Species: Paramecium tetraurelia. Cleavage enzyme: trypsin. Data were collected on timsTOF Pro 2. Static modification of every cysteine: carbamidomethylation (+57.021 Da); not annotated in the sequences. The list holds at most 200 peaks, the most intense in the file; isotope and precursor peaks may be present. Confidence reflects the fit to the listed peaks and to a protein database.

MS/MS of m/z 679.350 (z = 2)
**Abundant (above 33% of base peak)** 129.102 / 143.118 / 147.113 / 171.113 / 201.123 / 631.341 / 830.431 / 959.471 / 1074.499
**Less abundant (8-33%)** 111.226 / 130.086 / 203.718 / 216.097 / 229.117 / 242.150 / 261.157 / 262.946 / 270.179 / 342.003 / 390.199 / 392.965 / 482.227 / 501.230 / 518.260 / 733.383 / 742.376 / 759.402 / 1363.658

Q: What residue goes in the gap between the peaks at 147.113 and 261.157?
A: The spacing of 114.044 matches asparagine (N), whose residue mass is 114.043.

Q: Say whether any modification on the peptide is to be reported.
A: No reportable modification.

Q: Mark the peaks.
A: 147.113 y1, 261.157 y2, 390.199 y3, 518.260 y4, 631.341 y5, 759.402 y6, 830.431 y7, 959.471 y8, 1074.499 y9, 171.113 b2, 129.102 y1-H2O, 130.086 y1-NH3, 501.230 y4-NH3, 742.376 y6-NH3, 143.118 a2, 201.123 internal ID-CO, 229.117 internal ID, 242.150 internal QL

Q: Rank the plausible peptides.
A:
* GLIDEAQLQENK | confident, 99%

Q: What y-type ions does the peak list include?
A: y1, y2, y3, y4, y5, y6, y7, y8 and y9.

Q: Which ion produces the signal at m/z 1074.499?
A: The peak at m/z 1074.499 is y9: the last 9 residues (DEAQLQENK), charge 1+.

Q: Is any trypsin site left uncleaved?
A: Zero.

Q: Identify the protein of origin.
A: C2H2-type domain-containing protein (GSPATT00022592001, A0E2A3), residues 498 to 509.